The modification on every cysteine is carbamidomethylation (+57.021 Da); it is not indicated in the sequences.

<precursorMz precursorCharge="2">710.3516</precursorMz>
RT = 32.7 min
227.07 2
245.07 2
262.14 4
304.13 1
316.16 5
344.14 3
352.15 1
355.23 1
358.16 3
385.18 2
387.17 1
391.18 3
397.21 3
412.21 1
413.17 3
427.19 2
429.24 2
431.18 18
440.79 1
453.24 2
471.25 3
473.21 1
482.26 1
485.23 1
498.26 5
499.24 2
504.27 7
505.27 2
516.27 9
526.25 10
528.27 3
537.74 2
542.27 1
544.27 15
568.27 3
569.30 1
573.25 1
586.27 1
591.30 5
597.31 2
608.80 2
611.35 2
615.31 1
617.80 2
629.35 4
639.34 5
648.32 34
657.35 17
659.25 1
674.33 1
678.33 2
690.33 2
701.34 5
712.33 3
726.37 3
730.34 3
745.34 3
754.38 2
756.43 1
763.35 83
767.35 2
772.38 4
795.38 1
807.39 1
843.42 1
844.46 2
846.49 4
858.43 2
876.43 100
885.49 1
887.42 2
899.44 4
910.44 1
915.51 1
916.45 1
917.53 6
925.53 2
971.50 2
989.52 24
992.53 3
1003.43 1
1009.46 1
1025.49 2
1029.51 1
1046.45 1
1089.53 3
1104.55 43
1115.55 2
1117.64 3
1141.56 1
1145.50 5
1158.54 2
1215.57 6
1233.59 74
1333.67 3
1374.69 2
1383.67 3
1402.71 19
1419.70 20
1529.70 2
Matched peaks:
m/z 262.14: y2
m/z 391.18: y3
m/z 504.27: y4
m/z 591.30: y5
m/z 648.32: y6
m/z 763.35: y7
m/z 876.43: y8
m/z 989.52: y9
m/z 1104.55: y10
m/z 1233.59: y11
m/z 316.16: b3
m/z 431.18: b4
m/z 544.27: b5
m/z 657.35: b6
m/z 772.38: b7
m/z 1029.51: b10
m/z 745.34: y7-H2O
m/z 858.43: y8-H2O
m/z 971.50: y9-H2O
m/z 1215.57: y11-H2O
m/z 413.17: b4-H2O
m/z 526.25: b5-H2O
m/z 639.34: b6-H2O
m/z 516.27: a5
m/z 629.35: a6
m/z 701.34: p-H2O²⁺
m/z 1419.70: p
m/z 358.16: int EDL
m/z 471.25: int EDLL
Proposed peptide: SVEDLLDGSLEDK - 99%
Elemental formula: C59H98N14O26
Precursor mass error: +7.7 ppm
Explained intensity: 76%
Cleavages seen: 10 of 12
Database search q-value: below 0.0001
Order not shown by the fragments: S1-V2, D12-K13

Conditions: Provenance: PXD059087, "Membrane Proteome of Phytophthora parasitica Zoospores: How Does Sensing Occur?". The sample was prepared from Phytophthora nicotianae. The study asks which membrane proteins of Phytophthora parasitica zoospores could mediate environmental sensing, and whether they are polarized between flagella and cell body. Flagella and cell bodies were separated by vortexing, enriched for membrane proteins, gel-fractionated into bands and analysed by label-free LC-MS/MS in four biological replicates per fraction. Recorded for this sample: material: zoospore flagella membrane fraction; time: zoospore stage; medium: V8 liquid medium, then 2% water agar for 7 days, zoospores released in water; extract: membrane-enriched (Mem-PER), SDS-PAGE gel band in-gel tryptic digest. Digestion of the proteins employed trypsin. MS/MS acquired on timsTOF Pro.